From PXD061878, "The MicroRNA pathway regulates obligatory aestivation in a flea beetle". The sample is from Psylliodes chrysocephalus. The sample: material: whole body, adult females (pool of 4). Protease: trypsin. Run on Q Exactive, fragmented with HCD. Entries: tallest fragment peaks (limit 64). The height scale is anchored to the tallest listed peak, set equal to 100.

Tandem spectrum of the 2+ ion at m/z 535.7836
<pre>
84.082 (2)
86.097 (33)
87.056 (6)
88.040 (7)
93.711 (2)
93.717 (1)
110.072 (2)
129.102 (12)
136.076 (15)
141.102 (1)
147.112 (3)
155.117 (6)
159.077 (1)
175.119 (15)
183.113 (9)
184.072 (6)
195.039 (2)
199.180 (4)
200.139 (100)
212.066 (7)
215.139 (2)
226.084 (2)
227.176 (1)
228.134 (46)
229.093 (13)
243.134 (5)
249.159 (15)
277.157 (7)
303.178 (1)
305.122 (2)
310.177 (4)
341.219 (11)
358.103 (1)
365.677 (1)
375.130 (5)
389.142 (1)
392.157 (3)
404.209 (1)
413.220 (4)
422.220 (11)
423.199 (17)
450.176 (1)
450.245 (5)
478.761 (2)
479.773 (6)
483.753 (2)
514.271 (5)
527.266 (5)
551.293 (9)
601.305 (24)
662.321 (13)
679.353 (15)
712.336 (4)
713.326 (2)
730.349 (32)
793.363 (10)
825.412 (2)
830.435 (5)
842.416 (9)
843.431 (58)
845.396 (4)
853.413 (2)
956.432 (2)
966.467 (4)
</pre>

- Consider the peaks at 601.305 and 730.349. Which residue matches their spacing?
  Difference 129.044, in line with glutamate (E) (residue mass 129.043).

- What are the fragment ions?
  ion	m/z
y(1) +R	175.119
y(4) +TTH	514.271
y(5) +S	601.305
y(6) +E	730.349
y(6)++	365.677
y(7) +L	843.431
y(7)++	422.220
y(8)++ +I	478.761
b(2) +NI	228.134
b(3) +L	341.219
y(6)-H2O	712.336
y(6)-NH3	713.326
a(1)	87.056
a(2)	200.139
precursor-NH3++	527.266
internal IL-CO	199.180
internal LE-CO	215.139
internal IL	227.176
internal LE	243.134
immonium L/I	86.097
immonium H	110.072

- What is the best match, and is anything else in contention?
  NILESTTHR (near certain, 99%)